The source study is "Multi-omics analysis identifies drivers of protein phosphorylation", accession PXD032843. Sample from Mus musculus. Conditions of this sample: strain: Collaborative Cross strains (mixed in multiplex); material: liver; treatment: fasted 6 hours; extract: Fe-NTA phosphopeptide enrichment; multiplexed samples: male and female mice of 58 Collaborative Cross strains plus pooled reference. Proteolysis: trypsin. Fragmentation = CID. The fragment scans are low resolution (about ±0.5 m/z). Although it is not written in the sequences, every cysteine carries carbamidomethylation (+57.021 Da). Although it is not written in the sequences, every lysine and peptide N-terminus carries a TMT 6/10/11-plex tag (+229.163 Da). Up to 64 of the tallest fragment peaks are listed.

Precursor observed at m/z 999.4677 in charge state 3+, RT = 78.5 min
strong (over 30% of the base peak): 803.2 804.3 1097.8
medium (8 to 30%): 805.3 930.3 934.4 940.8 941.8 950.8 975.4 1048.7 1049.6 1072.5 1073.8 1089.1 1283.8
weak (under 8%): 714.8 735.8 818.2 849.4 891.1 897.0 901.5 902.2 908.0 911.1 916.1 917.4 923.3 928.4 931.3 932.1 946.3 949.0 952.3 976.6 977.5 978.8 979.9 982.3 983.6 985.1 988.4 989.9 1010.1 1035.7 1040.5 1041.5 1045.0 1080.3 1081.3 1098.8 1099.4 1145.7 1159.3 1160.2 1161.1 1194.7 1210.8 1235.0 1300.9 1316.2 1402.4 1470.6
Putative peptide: EAEEELAASGGQS(+79.97)PTGEQIPQFQQR
How sure: 80%
Other possibilities: EAEEELAAS(+79.97)GGQSPTGEQIPQFQQR, 10%
From protein: Microtubule-actin cross-linking factor 1, isoforms 6/7 (Macf1, Q69ZZ9) | Protein's organism: Mus musculus
Fragment matches (first sequence): y6 at 803.2, y12(2+) at 714.8, b6 at 930.3, b8 at 1072.5, b9 at 1159.3, b19(2+) at 1097.8, b13-H3PO4 at 1470.6, b19-H3PO4(2+) at 1048.7, y23(2+) or b22(2+) at 1283.8, b6 iso1 at 931.3, b9 iso1 at 1160.2